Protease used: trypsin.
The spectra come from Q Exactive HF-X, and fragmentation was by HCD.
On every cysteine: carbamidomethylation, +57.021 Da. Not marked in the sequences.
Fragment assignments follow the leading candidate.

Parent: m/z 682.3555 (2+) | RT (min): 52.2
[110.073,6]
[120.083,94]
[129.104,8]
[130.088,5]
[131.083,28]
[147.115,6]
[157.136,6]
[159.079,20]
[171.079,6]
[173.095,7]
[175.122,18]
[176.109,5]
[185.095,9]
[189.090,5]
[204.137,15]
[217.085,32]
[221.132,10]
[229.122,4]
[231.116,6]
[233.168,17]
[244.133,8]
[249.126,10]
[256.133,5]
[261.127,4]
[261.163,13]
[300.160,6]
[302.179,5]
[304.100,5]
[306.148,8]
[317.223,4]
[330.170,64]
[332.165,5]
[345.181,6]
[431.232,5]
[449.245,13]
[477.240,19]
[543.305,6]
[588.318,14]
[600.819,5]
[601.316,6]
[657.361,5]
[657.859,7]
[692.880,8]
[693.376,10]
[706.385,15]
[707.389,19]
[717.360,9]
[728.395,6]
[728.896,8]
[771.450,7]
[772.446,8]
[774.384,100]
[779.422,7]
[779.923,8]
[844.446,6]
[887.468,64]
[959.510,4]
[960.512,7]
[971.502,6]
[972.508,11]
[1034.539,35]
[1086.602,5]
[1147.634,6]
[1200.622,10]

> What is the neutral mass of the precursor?
Taking the proton mass 1.00728 off the m/z and then multiplying by 2 gives 1362.696 Da.

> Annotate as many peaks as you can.
- y1 +R, 175.122
- y5, 588.318
- y6 +E, 717.360
- y7 +G, 774.384
- y8 +I, 887.468
- y9 +F, 1034.539
- y10 +L, 1147.634
- b2 +TD, 217.085
- b3 +L, 330.170
- b4 +F, 477.240
- a2, 189.090
- a4, 449.245
- int DL, 229.122
- int LF-28, 233.168
- int LF, 261.163
- int IGE, 300.160
- F immonium, 120.083

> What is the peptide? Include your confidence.
TDLFIGENALDR 0.99

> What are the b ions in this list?
b2, b3 and b4.